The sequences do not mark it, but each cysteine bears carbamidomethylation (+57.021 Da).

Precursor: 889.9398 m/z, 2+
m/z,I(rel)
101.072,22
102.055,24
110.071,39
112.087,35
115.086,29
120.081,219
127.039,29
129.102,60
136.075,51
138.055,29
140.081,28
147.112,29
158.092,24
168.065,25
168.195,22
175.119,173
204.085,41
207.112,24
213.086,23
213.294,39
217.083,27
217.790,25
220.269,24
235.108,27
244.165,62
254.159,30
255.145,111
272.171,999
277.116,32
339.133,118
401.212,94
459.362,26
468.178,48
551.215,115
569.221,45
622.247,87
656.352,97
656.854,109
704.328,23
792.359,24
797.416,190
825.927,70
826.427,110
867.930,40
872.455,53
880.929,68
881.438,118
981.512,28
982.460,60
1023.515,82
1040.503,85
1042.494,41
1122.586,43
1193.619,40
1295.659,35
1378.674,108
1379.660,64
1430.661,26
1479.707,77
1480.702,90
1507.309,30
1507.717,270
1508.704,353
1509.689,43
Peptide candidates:
  [+27.9949]-YFETAVSRPGLEEPR, strong
Mods: formylation on the N-terminus | Theoretical neutral mass: 1777.8635 Da | Bond coverage: 7 of 14 | Organism: Mus musculus | Measured neutral mass: 1777.865 Da | Stretches of unproven order: Y1-F2, A5-R8, P9-E12
Explained peaks:
102.06,immonium E
112.09,immonium R-NH3
120.08,immonium F
136.08,immonium Y
158.09,y1-NH3
175.12,y1
254.16,y2-H2O
255.15,y2-NH3
272.17,y2
277.12,FE internal
339.13,b2
401.21,y3
468.18,b3
551.22,b4-H2O
569.22,b4
622.25,b5-H2O
656.35,y12++
656.85,y12++ 13C
797.42,y7
880.93,prec-H2O++
881.44,prec-NH3++
982.46,b8
1023.52,y9-NH3
1122.59,y10-NH3
1193.62,y11-NH3
1378.67,b12
1479.71,a13
1480.70,a13 13C
1507.72,b13

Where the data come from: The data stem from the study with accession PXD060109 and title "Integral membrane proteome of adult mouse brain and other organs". Species of origin: Mus musculus. Sample details: genotype: wild type; material: spleen; extract: integral membrane fraction (carbonate-extracted); time: adult. Digestion of the proteins employed trypsin.